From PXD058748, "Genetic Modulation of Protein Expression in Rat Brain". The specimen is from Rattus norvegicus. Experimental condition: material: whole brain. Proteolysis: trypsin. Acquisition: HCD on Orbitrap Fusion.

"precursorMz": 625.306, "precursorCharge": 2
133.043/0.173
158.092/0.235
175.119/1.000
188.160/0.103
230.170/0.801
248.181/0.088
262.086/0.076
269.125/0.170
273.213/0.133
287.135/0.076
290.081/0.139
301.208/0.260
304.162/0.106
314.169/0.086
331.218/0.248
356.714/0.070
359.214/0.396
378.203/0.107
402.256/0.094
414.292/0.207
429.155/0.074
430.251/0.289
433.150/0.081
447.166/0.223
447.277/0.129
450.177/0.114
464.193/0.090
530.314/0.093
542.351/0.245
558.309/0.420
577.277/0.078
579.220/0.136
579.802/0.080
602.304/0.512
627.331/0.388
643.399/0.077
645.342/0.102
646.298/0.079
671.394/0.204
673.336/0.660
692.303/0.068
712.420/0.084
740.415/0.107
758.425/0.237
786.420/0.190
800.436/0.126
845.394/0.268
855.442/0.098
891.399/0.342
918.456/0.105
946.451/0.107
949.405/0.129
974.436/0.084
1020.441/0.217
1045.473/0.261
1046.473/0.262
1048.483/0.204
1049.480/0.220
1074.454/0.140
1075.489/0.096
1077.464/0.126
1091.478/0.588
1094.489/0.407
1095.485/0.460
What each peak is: y1 175.12, intact tag 230.17, b1 301.21, b3 542.35, y1-NH3 158.09, b2 414.29, b4 671.39, immonium C(cam) 133.04, y4 579.22, a1 273.21, y7 949.41, b5 800.44, y3 450.18, b7 1075.49, y3-NH3 433.15, a4 643.40
Peptide: [+229.1629]-ALQEEC[+57.0215]DR
Probability correct: 99%
Explained intensity: 30%
Backbone bonds with an ion: 6 of 7
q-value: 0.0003
Neutral mass: 1248.597 Da
Residues whose order the peaks leave open: C6-D7